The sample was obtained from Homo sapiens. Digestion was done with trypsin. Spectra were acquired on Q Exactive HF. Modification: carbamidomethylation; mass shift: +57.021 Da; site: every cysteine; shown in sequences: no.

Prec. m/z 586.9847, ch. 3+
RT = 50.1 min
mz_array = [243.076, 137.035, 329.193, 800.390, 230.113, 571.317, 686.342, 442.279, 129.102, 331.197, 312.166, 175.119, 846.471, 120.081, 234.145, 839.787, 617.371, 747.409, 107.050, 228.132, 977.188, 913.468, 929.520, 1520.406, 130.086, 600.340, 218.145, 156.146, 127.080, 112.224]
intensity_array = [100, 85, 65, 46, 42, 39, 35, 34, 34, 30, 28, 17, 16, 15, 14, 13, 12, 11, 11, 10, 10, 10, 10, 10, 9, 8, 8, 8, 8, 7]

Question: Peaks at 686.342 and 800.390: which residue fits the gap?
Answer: The separation is 114.048, consistent with asparagine (N) at residue mass 114.043.

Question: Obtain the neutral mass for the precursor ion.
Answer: Mass (neutral) 1757.932 Da, computed as (m/z − 1.00728) × 3.

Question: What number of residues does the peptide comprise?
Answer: 15 residues.

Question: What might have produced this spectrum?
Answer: TQLKEFVLNDELPGR - very high

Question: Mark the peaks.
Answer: immonium F (120.081), y(1) (175.119), LN internal (228.132), b(2) (230.113), y(3)-NH3 (312.166), y(3) (329.193), y(4) (442.279), y(5) (571.317), b(5) (600.340), y(6) (686.342), b(6) (747.409), y(7) (800.390), b(7) (846.471), y(8) (913.468)